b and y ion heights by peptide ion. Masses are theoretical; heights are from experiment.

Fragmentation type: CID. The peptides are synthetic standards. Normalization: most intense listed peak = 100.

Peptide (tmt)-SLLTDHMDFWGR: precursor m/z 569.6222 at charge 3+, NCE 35
[
175.119, 3 y1
232.140, 4 y2
317.202, 3 b1
418.220, 11 y3
430.286, 10 b2
448.756, 86 b6++
474.711, 49 y7++
514.276, 23 b7++
532.224, 11 y8++
543.370, 17 b3
565.288, 15 y4
571.789, 2 b8++
582.748, 4 y9++
639.290, 2 y10++
644.418, 14 b4
645.323, 16 b9++
680.315, 88 y5
695.832, 4 y11++
738.363, 3 b10++
759.445, 100 b5
766.874, 7 b11++
811.356, 69 y6
896.504, 6 b6
948.414, 5 y7
1063.441, 1 y8
]

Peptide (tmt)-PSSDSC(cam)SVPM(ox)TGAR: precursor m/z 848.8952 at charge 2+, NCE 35
[
616.314, 100 b4
648.313, 33 y6
1049.477, 67 b8
1081.476, 67 y10
]

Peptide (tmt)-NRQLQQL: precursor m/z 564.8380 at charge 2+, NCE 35
[
260.160, 4 y2
344.213, 4 b1
371.232, 8 b4++
388.219, 1 y3
435.261, 32 b5++
499.291, 100 b6++
500.314, 36 b2
501.303, 11 y4
628.373, 3 b3
629.362, 2 y5
741.457, 8 b4
785.463, 4 y6
869.515, 18 b5
997.574, 2 b6
]

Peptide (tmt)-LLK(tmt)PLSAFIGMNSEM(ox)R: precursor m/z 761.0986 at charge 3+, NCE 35
[
322.154, 13 y2
343.254, 15 b1
407.302, 54 b3++
455.828, 3 b4++
456.338, 13 b2
512.370, 27 b5++
538.229, 3 y4
550.747, 1 y9++
555.886, 42 b6++
591.405, 41 b7++
629.781, 2 y11++
652.272, 8 y5
664.939, 92 b8++
686.323, 2 y12++
721.481, 100 b9++
734.850, 7 y13++
749.992, 40 b10++
783.312, 7 y6
813.596, 12 b3
815.512, 23 b11++
840.334, 37 y7
872.533, 30 b12++
910.649, 2 b4
913.479, 12 y14++
916.049, 18 b13++
953.418, 18 y8
970.021, 19 y15++
980.571, 90 b14++
1023.733, 6 b5
1054.088, 12 b15++
1100.486, 9 y9
1110.765, 2 b6
1171.523, 8 y10
1181.802, 2 b7
1258.555, 6 y11
1328.871, 5 b8
1441.955, 2 b9
1468.692, 11 y13
]